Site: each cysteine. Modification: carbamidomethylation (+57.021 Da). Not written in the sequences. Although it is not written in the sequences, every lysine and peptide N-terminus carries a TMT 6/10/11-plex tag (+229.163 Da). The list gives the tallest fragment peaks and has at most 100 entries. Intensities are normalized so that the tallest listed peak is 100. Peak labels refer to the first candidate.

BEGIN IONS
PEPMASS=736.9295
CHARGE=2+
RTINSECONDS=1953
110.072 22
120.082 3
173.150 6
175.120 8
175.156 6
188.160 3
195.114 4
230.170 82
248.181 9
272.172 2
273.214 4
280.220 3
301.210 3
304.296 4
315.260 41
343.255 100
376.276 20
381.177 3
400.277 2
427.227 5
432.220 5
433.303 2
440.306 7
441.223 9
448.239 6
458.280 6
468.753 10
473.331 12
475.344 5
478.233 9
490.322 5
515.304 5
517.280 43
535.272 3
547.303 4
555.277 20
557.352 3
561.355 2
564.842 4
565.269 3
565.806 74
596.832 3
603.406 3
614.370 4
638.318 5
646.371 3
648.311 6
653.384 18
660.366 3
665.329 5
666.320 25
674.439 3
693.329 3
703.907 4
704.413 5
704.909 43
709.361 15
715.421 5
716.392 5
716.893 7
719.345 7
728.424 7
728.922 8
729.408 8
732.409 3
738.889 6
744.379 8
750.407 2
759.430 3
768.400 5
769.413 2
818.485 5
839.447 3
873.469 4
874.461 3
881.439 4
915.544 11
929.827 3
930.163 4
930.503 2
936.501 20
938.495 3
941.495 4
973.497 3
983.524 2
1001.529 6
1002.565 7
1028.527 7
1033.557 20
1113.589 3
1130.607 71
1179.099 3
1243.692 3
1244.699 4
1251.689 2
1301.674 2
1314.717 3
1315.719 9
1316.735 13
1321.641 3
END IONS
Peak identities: 376.276 is y1 | 490.322 is y2 | 653.384 is y3 | 839.447 is y5 | 936.501 is y6 | 468.753 is y6²⁺ | 1033.557 is y7 | 517.280 is y7²⁺ | 1130.607 is y8 | 565.806 is y8²⁺ | 343.255 is b1 | 440.306 is b2 | 1113.589 is y8-NH3 | 315.260 is a1 | 195.114 is PP internal | 381.177 is PPAD internal | 478.233 is PPPAD internal | 230.170 is tag ion
Match: LPPPADYNK
Confidence in the match: 0.99
Not ruled out: n/a
Modifications: only the fixed ones | Chemical formula: C63[13C]8H111N13[15N]2O18 | Intensity explained: 52% | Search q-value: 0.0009 | Protein: FMR1 autosomal homolog 2 (Fxr2, A0A8J8YNR6) | Residues: 133-141 | Organism: Rattus norvegicus | Measured neutral mass: 1471.844 Da | Residues the ladder does not order: A5-D6

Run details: Species sampled: Rattus norvegicus. Recorded for this sample: material: adenohypophysis; multiplexed conditions: negative control and GnRH (gonadorelin) treated. Proteins were cut into peptides with trypsin. Measured on Q Exactive HF (HCD).